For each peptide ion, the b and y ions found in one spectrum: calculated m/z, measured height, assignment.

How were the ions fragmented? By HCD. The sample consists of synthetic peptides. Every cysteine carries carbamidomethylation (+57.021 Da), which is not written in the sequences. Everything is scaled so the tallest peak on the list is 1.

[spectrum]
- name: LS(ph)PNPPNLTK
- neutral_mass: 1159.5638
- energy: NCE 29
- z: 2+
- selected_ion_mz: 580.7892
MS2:
#1 147.113 / 0.08 y1
#2 248.160 / 0.05 y2
#3 281.090 / 0.11 b2
#4 335.200 / 0.03 y6^2+
#5 361.245 / 0.01 y3
#6 440.748 / 0.30 y8^2+
#7 492.185 / 0.02 b4
#8 572.340 / 0.08 y5
#9 669.393 / 1.00 y6
#10 783.436 / 0.26 y7
#11 880.489 / 0.19 y8

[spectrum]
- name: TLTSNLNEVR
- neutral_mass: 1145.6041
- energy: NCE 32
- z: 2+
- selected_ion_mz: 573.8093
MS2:
#1 175.119 / 0.10 y1
#2 215.139 / 0.48 b2
#3 274.187 / 0.15 y2
#4 316.187 / 0.07 b3
#5 403.230 / 0.06 y3
#6 416.220 / 0.02 y7^2+
#7 466.743 / 0.03 y8^2+
#8 517.273 / 0.24 y4
#9 630.346 / 0.17 b6
#10 744.389 / 0.21 b7
#11 831.432 / 0.38 y7
#12 932.480 / 1.00 y8

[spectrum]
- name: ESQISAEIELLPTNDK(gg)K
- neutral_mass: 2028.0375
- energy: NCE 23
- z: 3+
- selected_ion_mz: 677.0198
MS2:
#1 217.082 / 0.02 b2
#2 345.140 / 0.04 b3
#3 408.714 / 0.41 y6^2+
#4 458.225 / 0.03 b4
#5 465.256 / 0.06 y7^2+
#6 586.320 / 0.02 y9^2+
#7 618.321 / 0.02 y4
#8 707.383 / 0.03 y11^2+
#9 719.368 / 0.03 y5
#10 742.901 / 0.07 y12^2+
#11 745.336 / 0.03 b7
#12 786.417 / 0.32 y13^2+
#13 816.421 / 1.00 y6
#14 842.959 / 0.12 y14^2+
#15 858.420 / 0.05 b8
#16 906.989 / 0.03 y15^2+
#17 929.505 / 0.08 y7
#18 987.463 / 0.19 b9
#19 1042.589 / 0.03 y8
#20 1100.547 / 0.14 b10
#21 1171.632 / 0.02 y9
#22 1213.631 / 0.02 b11

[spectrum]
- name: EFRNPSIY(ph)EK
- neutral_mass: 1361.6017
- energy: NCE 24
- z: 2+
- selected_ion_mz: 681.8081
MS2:
#1 147.113 / 0.43 y1
#2 276.155 / 0.25 y2
#3 433.219 / 0.21 b3
#4 519.185 / 0.44 y3
#5 543.753 / 0.20 y8^2+
#6 547.262 / 0.45 b4
#7 617.287 / 1.00 y9^2+
#8 731.347 / 0.08 b6
#9 816.354 / 0.49 y6
#10 844.431 / 0.43 b7
#11 930.397 / 0.18 y7
#12 1087.461 / 0.10 b8
#13 1216.503 / 0.40 b9

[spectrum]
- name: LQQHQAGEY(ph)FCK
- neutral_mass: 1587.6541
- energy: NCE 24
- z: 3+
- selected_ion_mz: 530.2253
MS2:
#1 147.113 / 0.16 y1
#2 242.150 / 0.80 b2
#3 307.143 / 0.14 y2
#4 318.167 / 0.23 b5^2+
#5 353.685 / 0.18 b6^2+
#6 382.196 / 0.03 b7^2+
#7 413.646 / 0.05 y5^2+
#8 442.156 / 0.26 y6^2+
#9 446.717 / 0.12 b8^2+
#10 454.212 / 0.14 y3
#11 477.675 / 0.13 y7^2+
#12 507.267 / 0.16 b4
#13 541.704 / 0.11 y8^2+
#14 568.232 / 0.10 b9^2+
#15 610.234 / 0.43 y9^2+
#16 635.326 / 0.03 b5
#17 674.263 / 1.00 y10^2+
#18 697.242 / 0.38 y4
#19 706.363 / 0.14 b6
#20 721.782 / 0.10 b11^2+
#21 738.292 / 0.65 y11^2+
#22 763.385 / 0.08 b7
#23 826.284 / 0.19 y5
#24 883.306 / 0.82 y6
#25 892.427 / 0.04 b8
#26 954.343 / 0.40 y7

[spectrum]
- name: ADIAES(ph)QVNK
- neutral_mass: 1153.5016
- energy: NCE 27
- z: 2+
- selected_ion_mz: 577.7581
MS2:
#1 147.113 / 0.16 y1
#2 187.071 / 0.20 b2
#3 261.156 / 0.32 y2
#4 300.155 / 0.47 b3
#5 360.224 / 0.07 y3
#6 371.193 / 0.15 b4
#7 392.665 / 0.02 y6^2+
#8 428.184 / 0.06 y7^2+
#9 484.726 / 0.36 y8^2+
#10 488.283 / 0.06 y4
#11 500.235 / 0.06 b5
#12 542.240 / 0.02 y9^2+
#13 655.281 / 0.24 y5
#14 784.324 / 0.25 y6
#15 855.361 / 1.00 y7
#16 894.360 / 0.04 b8
#17 968.445 / 0.18 y8
#18 1083.472 / 0.04 y9

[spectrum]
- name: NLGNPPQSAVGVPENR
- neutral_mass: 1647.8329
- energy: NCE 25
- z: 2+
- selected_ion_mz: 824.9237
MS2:
#1 228.134 / 0.10 b2
#2 285.156 / 0.03 b3
#3 289.162 / 0.02 y2
#4 399.199 / 0.10 b4
#5 496.251 / 0.02 b5
#6 515.257 / 0.43 y4
#7 577.302 / 0.02 y11^2+
#8 614.326 / 0.02 y5
#9 625.828 / 1.00 y12^2+
#10 671.347 / 0.10 y6
#11 682.849 / 0.04 y13^2+
#12 711.360 / 0.05 y14^2+
#13 767.902 / 0.02 y15^2+
#14 770.416 / 0.05 y7
#15 841.453 / 0.03 y8
#16 879.432 / 0.01 b9
#17 928.485 / 0.04 y9
#18 978.500 / 0.03 b10
#19 1134.590 / 0.12 b12
#20 1153.596 / 0.11 y11
#21 1250.649 / 0.34 y12
#22 1364.692 / 0.02 y13
#23 1421.713 / 0.03 y14

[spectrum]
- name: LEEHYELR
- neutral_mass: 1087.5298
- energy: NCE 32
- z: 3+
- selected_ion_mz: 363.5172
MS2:
#1 175.119 / 0.31 y1
#2 243.134 / 0.05 b2
#3 288.203 / 0.62 y2
#4 359.188 / 0.61 y5^2+
#5 372.177 / 0.02 b3
#6 417.246 / 0.38 y3
#7 423.709 / 0.02 y6^2+
#8 488.230 / 0.03 y7^2+
#9 509.235 / 0.06 b4
#10 580.309 / 1.00 y4
#11 717.368 / 0.24 y5
#12 846.410 / 0.02 y6

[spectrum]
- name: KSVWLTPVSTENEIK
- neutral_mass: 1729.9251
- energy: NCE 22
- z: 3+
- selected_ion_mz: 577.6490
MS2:
#1 147.113 / 0.03 y1
#2 260.197 / 0.04 y2
#3 307.687 / 0.02 b5^2+
#4 315.203 / 0.02 b3
#5 358.211 / 0.17 b6^2+
#6 367.190 / 0.06 y6^2+
#7 406.737 / 0.16 b7^2+
#8 410.706 / 0.12 y7^2+
#9 456.271 / 0.06 b8^2+
#10 501.282 / 0.03 b4
#11 503.282 / 0.06 y4
#12 508.767 / 1.00 y9^2+
#13 559.290 / 0.11 y10^2+
#14 614.366 / 0.24 b5
#15 632.325 / 0.10 y5
#16 715.414 / 0.59 b6
#17 733.373 / 0.16 y6
#18 736.375 / 0.02 b13^2+
#19 792.917 / 0.01 b14^2+
#20 812.466 / 0.01 b7
#21 820.405 / 0.67 y7
#22 911.535 / 0.11 b8
#23 919.473 / 0.08 y8
#24 998.567 / 0.03 b9
#25 1016.526 / 0.23 y9

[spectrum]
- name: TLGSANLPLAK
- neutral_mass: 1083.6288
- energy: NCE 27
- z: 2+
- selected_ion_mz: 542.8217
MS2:
#1 147.113 / 0.03 y1
#2 215.139 / 0.46 b2
#3 218.150 / 0.03 y2
#4 272.160 / 0.07 b3
#5 359.193 / 0.02 b4
#6 428.287 / 0.26 y4
#7 435.756 / 0.02 y9^2+
#8 492.298 / 0.05 y10^2+
#9 541.371 / 0.04 y5
#10 655.414 / 0.08 y6
#11 657.357 / 0.01 b7
#12 726.451 / 0.09 y7
#13 813.483 / 0.09 y8
#14 870.504 / 1.00 y9

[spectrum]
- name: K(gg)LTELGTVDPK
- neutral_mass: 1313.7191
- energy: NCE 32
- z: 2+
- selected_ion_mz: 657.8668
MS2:
#1 147.113 / 0.06 y1
#2 244.166 / 1.00 y2
#3 356.229 / 0.14 b2
#4 359.193 / 0.08 y3
#5 457.277 / 0.10 b3
#6 458.261 / 0.02 y4
#7 559.309 / 0.03 y5
#8 586.320 / 0.06 b4
#9 616.330 / 0.15 y6
#10 699.404 / 0.12 b5
#11 729.414 / 0.13 y7
#12 756.425 / 0.02 b6
#13 857.473 / 0.04 b7
#14 858.457 / 0.13 y8
#15 956.541 / 0.03 b8
#16 959.504 / 0.54 y9
#17 1071.568 / 0.18 b9
#18 1072.589 / 0.17 y10

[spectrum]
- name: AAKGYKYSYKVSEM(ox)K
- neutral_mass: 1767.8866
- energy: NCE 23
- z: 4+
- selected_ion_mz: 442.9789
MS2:
#1 143.081 / 0.16 b2
#2 147.113 / 0.05 y1
#3 255.615 / 0.03 y4^2+
#4 271.176 / 0.02 b3
#5 294.148 / 0.22 y2
#6 305.149 / 0.19 y5^2+
#7 310.182 / 0.23 b6^2+
#8 328.198 / 0.05 b4
#9 369.197 / 0.06 y6^2+
#10 384.186 / 0.43 y9^3+
#11 387.541 / 0.08 b10^3+
#12 391.713 / 0.28 b7^2+
#13 420.564 / 0.36 b11^3+
#14 423.191 / 0.05 y3
#15 435.229 / 0.07 b8^2+
#16 449.575 / 0.05 b12^3+
#17 450.728 / 0.18 y7^2+
#18 481.239 / 0.04 y11^3+
#19 491.261 / 0.19 b5
#20 492.589 / 0.19 b13^3+
#21 494.244 / 0.70 y8^2+
#22 500.246 / 0.50 y12^3+
#23 510.223 / 0.54 y4
#24 516.761 / 0.07 b9^2+
#25 541.601 / 0.09 b14^3+
#26 542.945 / 1.00 y13^3+
#27 566.624 / 0.72 y14^3+
#28 575.776 / 0.88 y9^2+
#29 580.809 / 0.36 b10^2+
#30 609.291 / 0.18 y5
#31 619.356 / 0.22 b6
#32 630.343 / 0.03 b11^2+
#33 639.824 / 0.03 y10^2+
#34 737.386 / 0.03 y6
#35 749.866 / 0.10 y12^2+
#36 1032.515 / 0.03 b9

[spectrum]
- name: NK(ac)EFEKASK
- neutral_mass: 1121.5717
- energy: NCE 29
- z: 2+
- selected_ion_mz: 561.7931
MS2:
#1 147.113 / 0.20 y1
#2 234.145 / 0.24 y2
#3 285.156 / 0.88 b2
#4 305.182 / 0.22 y3
#5 414.198 / 0.27 b3
#6 419.719 / 0.02 y7^2+
#7 433.277 / 0.20 y4
#8 488.740 / 0.03 b8^2+
#9 504.772 / 0.55 y8^2+
#10 690.309 / 0.06 b5
#11 709.388 / 0.46 y6
#12 818.404 / 0.02 b6
#13 838.430 / 1.00 y7
#14 889.441 / 0.11 b7
#15 976.473 / 0.11 b8
#16 1008.536 / 0.05 y8

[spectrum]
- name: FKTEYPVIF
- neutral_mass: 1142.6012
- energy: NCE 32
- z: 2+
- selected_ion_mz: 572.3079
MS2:
#1 166.086 / 0.78 y1
#2 276.171 / 0.10 b2
#3 279.170 / 0.47 y2
#4 335.166 / 0.03 b5^2+
#5 377.218 / 0.04 b3
#6 383.692 / 0.32 b6^2+
#7 433.226 / 0.02 b7^2+
#8 475.292 / 0.07 y4
#9 506.261 / 0.06 b4
#10 638.355 / 0.01 y5
#11 669.324 / 0.41 b5
#12 766.377 / 0.09 b6
#13 865.445 / 1.00 b7
#14 978.529 / 0.19 b8